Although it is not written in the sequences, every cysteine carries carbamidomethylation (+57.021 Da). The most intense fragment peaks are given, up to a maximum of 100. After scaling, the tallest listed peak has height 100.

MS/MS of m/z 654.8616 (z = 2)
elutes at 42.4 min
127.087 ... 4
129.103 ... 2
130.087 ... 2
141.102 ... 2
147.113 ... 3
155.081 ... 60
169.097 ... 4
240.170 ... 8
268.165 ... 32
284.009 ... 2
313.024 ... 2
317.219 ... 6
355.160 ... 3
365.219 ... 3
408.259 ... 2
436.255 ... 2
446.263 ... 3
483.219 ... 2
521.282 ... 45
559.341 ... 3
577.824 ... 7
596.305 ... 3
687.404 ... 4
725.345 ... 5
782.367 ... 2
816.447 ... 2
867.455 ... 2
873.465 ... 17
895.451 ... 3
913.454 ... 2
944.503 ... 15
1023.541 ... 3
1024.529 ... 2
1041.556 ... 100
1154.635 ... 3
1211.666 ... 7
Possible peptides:
  PGLPAGEQLEGLK, 99%
Modified residues: none
Molecular formula: C58H97N15O19
Monoisotopic mass: 1307.7085 Da
Protein match: Cell division cycle-associated protein 3 (CDCA3, Q99618)
Measured neutral mass: 1307.709 Da
Identified fragments: 127.087 a(2) | 129.103 y(1)-H2O | 130.087 y(1)-NH3 | 141.102 internal PA-CO | 147.113 y(1) | 155.081 b(2) | 169.097 internal PA | 240.170 a(3) | 268.165 b(3) | 317.219 y(3) | 355.160 internal PAGE | 365.219 b(4) | 408.259 a(5) | 436.255 b(5) | 446.263 y(4) | 483.219 internal PAGEQ | 521.282 y(10)²⁺ | 559.341 y(5) | 577.824 y(11)²⁺ | 596.305 internal PAGEQL | 687.404 y(6) | 816.447 y(7) | 873.465 y(8) | 944.503 y(9) | 1023.541 y(10)-H2O | 1024.529 y(10)-NH3 | 1041.556 y(10) | 1154.635 y(11) | 1211.666 y(12)

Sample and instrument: The sample material stems from Homo sapiens. Fragmentation technique: HCD.